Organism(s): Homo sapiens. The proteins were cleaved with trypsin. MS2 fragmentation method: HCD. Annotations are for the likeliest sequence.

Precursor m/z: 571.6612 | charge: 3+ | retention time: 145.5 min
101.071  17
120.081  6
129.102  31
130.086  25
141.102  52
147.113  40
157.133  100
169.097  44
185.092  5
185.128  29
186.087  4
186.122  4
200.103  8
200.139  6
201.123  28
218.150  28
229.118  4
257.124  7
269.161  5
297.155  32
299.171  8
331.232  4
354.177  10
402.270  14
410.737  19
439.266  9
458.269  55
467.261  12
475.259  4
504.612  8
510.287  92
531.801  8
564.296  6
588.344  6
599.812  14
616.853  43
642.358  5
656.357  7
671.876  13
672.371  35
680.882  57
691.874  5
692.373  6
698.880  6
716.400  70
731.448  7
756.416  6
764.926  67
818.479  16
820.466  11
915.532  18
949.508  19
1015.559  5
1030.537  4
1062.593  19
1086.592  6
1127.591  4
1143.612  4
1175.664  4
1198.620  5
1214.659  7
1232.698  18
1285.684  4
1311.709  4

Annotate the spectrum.
101.071  imm Q
120.081  imm F
129.102  y1-18
130.086  y1-17
141.102  int PA-28
147.113  y1
157.133  a2
169.097  int PA
185.128  b2
186.087  int QG
200.103  int AQ
200.139  y2-18
201.123  y2-17
218.150  y2
257.124  int AQG
297.155  int PAQ
299.171  int QGL
331.232  y3
354.177  int PAQG
402.270  y4
410.737  y7^2
467.261  int PAQGL
475.259  y8^2
510.287  y14^3
531.801  y9^2
588.344  y10^2
616.853  y11^2
656.357  b12^2
671.876  y12-18^2
672.371  y12-17^2
680.882  y12^2
691.874  b13^2
692.373  b13^2 iso1
716.400  y13^2
756.416  y14-17^2
764.926  y14^2
820.466  y7
949.508  y8
1062.593  y9
1232.698  y11
1311.709  b12

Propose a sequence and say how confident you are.
ALPAQGLIEFRDALAK
Conf.: very strong